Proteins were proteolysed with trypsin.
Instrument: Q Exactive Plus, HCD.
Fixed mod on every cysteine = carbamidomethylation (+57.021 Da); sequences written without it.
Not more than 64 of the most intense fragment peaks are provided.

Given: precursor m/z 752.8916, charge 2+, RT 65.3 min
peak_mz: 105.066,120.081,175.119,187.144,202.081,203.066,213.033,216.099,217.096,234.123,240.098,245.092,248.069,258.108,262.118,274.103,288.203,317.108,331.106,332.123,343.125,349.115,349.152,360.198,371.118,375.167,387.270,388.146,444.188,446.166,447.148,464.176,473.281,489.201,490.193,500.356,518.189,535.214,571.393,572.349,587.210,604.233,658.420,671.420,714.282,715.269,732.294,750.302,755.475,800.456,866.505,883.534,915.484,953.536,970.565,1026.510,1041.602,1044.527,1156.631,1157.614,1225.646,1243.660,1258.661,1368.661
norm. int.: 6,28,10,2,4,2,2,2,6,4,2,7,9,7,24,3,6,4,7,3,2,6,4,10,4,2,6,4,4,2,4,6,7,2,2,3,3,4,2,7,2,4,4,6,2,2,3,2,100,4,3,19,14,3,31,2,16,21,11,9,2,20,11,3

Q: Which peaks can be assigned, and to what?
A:
120.081,immonium F
175.119,y1
202.081,internal-NS
203.066,internal-SD
216.099,internal-SQ
234.123,a2
245.092,b2-NH3
262.118,b2
274.103,internal-SDA
288.203,y2
317.108,internal-NSD
332.123,b3-NH3
349.152,b3
387.270,y3
388.146,internal-NSDA
446.166,b4-H2O
447.148,b4-NH3
464.176,b4
500.356,y4
518.189,b5-NH3
535.214,b5
571.393,y5
604.233,b6-H2O
658.420,y6
732.294,b7-H2O
750.302,b7
755.475,y7
866.505,y8-NH3
883.534,y8
953.536,y9-NH3
970.565,y9
1041.602,y10
1156.631,y11
1225.646,y12-H2O
1243.660,y12

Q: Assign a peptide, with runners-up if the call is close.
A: FNSDASQPSALVIR (99%)
Likely also present: SCTIEDEVVIGQR, charge 2, m/z 753.37; its peaks: b2 248.069, b3 349.115, y3 360.198, y4 473.281, y5 572.349, y6 671.420, y7 800.456, y8 915.484, y9 1044.527, y10 1157.614, y11 1258.661